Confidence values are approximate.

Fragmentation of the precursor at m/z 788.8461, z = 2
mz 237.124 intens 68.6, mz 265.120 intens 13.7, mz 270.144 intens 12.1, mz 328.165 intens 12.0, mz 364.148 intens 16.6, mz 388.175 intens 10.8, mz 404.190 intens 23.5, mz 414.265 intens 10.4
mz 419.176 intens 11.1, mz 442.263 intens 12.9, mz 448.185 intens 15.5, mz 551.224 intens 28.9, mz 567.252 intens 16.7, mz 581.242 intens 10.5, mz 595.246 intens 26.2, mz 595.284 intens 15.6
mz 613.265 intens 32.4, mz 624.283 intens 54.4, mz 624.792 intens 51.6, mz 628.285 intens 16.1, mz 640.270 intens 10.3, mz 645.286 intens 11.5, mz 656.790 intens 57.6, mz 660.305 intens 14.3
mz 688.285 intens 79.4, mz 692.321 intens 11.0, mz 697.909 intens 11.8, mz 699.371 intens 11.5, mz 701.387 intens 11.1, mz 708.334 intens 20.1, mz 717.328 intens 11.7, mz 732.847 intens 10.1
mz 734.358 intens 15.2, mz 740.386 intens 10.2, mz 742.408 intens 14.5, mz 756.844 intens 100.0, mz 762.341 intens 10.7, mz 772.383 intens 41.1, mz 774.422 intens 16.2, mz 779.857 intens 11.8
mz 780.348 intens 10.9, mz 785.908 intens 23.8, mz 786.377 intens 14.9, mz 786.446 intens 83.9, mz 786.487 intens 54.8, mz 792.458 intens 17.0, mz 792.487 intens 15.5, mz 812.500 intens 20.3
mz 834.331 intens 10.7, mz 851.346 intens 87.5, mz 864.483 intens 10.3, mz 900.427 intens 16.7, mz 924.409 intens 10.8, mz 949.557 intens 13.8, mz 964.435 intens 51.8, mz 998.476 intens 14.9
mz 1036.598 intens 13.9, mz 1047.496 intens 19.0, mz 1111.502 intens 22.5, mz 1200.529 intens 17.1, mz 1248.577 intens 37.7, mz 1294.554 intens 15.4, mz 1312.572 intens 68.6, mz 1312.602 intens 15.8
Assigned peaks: 404.190: y3, 551.224: y4, 688.285: y5, 851.346: y6, 964.435: y7, 1111.502: y8, 628.285: y10^2, 1312.572: y11, 656.790: y11^2, 265.120: b2, 613.265: b6, 624.283: y5-CH4SO, 834.331: y6-NH3, 1248.577: y11-CH4SO, 1294.554: y11-H2O, 624.792: y11-CH4SO^2, 448.185: b5-H2O, 595.246: b6-H2O, 708.334: b7-H2O, 237.124: a2, 756.844: parent-CH4SO^2, 780.348: parent-NH3^2
Candidates:
1. TYGGSFLYHM[Oxidation]NDR (confidence 99%)
Mods: oxidation on M10 | Elemental formula: C69H97N19O22S | Monoisotopic mass: 1575.6776 Da | Precursor error: +0.0 ppm | Cleavages seen: 8 of 12 | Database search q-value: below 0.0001 | Order not shown by the fragments: T1-Y2, G4-S5, N11-R13

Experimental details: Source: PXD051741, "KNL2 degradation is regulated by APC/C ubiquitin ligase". Sample source (organism): Arabidopsis thaliana. Sample conditions: extract: IgG bead affinity purification, in-gel tryptic digest. Enzymatic digestion was performed using trypsin. The spectra were recorded on maXis.